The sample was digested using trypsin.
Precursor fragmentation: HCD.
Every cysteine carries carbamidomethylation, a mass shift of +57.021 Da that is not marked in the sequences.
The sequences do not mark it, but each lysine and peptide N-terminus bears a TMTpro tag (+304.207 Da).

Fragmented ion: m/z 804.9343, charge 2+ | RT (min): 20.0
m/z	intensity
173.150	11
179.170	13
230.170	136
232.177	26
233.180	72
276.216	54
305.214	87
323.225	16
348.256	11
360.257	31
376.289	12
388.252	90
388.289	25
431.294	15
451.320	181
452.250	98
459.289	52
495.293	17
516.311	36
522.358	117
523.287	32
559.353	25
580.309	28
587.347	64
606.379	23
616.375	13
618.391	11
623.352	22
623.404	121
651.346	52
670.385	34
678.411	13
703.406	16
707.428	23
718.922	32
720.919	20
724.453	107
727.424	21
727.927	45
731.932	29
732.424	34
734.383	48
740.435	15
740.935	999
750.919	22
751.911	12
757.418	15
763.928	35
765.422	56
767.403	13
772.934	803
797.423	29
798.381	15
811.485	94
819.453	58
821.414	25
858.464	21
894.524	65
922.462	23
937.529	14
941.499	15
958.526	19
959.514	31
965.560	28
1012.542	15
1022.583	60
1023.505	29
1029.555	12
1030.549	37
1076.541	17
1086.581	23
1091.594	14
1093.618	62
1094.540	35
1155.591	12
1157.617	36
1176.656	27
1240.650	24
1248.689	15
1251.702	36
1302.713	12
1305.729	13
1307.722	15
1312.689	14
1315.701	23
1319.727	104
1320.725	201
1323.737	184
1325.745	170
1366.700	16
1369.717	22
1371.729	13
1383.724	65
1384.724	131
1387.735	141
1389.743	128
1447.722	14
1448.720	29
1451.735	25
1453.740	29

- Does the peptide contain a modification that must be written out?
  Yes, it has oxidation on M1 and oxidation on M5.

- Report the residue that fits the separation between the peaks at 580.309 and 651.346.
  A residue mass of 71.037, that of alanine (A), matches the observed gap of 71.037.

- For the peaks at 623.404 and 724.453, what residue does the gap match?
  The spacing comes out at 101.049. That corresponds to threonine (T), residue mass 101.048.

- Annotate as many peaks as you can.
  p-CH4SO^2 = 772.934; y1 = 451.320; y3 = 623.404; y2 = 522.358; y4 = 724.453; b1 = 452.250; y5 = 811.485; tag ion = 305.214; y6-CH4SO = 894.524; b4-CH4SO = 587.347; y9-CH4SO = 1093.618; y8-CH4SO = 1022.583; b2-CH4SO = 459.289; b4 = 651.346; b5-CH4SO = 734.383; b3-CH4SO = 516.311; y9 = 1157.617; b2 = 523.287; b8-CH4SO = 1023.505; y7-CH4SO = 965.560; b3 = 580.309; b6-CH4SO = 821.414; y8 = 1086.581; b7-CH4SO = 922.462; y3-NH3 = 606.379; y4-NH3 = 707.428; a4 = 623.352; y6 = 958.526; a2 = 495.293; b5 = 798.381; y6-NH3 = 941.499; y7 = 1029.555

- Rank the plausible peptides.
  M[+15.9949]AGAM[+15.9949]STTAK (0.99)

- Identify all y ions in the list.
  y1, y2, y3, y4, y5, y6, y7, y8 and y9.

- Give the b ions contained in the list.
  b1, b2, b3, b4 and b5.

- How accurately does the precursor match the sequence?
  The calculated m/z is 804.9327, so the error is +2.0 ppm.

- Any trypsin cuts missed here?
  Zero missed sites.